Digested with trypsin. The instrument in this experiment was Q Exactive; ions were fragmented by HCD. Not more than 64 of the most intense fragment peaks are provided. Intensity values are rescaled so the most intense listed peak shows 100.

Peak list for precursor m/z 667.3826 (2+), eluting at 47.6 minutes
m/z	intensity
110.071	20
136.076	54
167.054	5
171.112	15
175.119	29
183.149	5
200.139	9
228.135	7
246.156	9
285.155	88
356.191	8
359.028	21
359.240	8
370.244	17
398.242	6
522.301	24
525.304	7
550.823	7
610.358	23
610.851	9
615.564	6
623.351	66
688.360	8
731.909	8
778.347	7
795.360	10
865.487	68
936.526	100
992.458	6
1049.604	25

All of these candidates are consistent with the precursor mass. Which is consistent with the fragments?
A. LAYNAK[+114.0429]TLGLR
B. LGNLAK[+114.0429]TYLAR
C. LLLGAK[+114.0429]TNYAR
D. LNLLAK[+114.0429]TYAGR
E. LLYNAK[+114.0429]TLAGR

Option B. In terms of matched b and y ions, the counts are 2 for A, 12 for B, 3 for C, 3 for D and 2 for E.

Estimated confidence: very high, 99%
Matched peaks: 136.076 [imm(Y)]; 171.112 [b2]; 175.119 [y1]; 200.139 [internal NL-28]; 228.135 [internal NL]; 246.156 [y2]; 285.155 [b3]; 356.191 [internal GNLA]; 359.240 [y3]; 370.244 [a4]; 398.242 [b4]; 522.301 [y4]; 525.304 [y8^2]; 623.351 [y5]; 865.487 [y6]; 936.526 [y7]; 1049.604 [y8]